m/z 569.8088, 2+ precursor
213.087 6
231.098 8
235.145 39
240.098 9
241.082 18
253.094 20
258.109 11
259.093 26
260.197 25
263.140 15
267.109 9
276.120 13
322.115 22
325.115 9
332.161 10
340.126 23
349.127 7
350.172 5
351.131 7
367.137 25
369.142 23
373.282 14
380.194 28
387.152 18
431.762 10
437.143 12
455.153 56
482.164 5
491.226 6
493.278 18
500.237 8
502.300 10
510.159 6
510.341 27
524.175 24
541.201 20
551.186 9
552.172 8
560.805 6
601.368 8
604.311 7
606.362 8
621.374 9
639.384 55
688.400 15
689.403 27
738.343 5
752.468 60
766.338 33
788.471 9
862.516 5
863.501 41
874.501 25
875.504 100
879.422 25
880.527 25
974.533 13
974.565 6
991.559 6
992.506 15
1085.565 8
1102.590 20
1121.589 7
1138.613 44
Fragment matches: 260.197: y2+ | 373.282: y3+ | 510.341: y4+ | 639.384: y5+ | 752.468: y6+ | 880.527: y7+ | 259.093: b2+ | 387.152: b3+ | 500.237: b4+ | 766.338: b6+ | 879.422: b7+ | 992.506: b8+ | 621.374: y5-H2O+ | 862.516: y7-H2O+ | 863.501: y7-NH3+ | 431.762: y7-H2O++ | 991.559: y8-H2O+ | 241.082: b2-H2O+ | 369.142: b3-H2O+ | 231.098: a2+ | 738.343: a6+ | 560.805: p-H2O++ | 1138.613: p+ | 380.194: internal IEH | 493.278: internal IEHI
Putative IDs:
* [Formyl]-TEQIEHILK (75%)
* T[Formyl]EQIEHILK (15%)
Localization is not certain.
Protein's organism: Saccharomyces cerevisiae
Observed mass: 1137.603 Da

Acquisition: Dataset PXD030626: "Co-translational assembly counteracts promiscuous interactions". Material from Saccharomyces cerevisiae was analysed. The proteins were cleaved with trypsin. Tandem mass spectra were obtained on Orbitrap Fusion Lumos. Note that fragments of known charge are reported as if singly charged.